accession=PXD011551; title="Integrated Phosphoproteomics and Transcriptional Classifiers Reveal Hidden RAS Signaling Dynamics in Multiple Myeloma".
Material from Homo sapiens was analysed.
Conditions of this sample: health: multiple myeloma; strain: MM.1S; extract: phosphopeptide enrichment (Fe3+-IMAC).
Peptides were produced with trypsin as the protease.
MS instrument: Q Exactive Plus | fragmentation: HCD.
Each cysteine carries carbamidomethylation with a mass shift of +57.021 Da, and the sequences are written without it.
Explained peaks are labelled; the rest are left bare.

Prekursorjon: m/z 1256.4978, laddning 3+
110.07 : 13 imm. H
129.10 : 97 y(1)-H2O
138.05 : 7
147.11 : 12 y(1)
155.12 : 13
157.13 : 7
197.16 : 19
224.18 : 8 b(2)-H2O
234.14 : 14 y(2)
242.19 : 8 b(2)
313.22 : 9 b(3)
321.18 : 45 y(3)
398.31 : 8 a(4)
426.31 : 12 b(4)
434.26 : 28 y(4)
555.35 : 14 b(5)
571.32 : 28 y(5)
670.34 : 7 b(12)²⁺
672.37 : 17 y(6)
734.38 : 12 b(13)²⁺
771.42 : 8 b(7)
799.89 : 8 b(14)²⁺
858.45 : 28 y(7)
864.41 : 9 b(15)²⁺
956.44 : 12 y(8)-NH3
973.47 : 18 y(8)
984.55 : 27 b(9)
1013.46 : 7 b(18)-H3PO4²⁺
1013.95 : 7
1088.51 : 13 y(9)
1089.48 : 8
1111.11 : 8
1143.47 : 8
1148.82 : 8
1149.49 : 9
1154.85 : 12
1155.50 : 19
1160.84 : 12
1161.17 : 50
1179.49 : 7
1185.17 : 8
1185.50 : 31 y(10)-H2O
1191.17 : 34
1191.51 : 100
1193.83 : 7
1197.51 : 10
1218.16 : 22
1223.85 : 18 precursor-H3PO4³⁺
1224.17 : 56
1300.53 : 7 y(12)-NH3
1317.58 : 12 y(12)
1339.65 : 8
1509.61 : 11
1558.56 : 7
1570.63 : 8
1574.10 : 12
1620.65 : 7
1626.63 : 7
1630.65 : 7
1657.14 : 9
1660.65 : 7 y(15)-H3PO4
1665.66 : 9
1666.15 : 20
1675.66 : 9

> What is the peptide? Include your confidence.
#1 KIALESEGRPEEQMES[Phospho]DNCS[Phospho]GGDDDWTHLSSK [firm, 99%]

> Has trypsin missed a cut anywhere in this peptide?
1 found, after K1.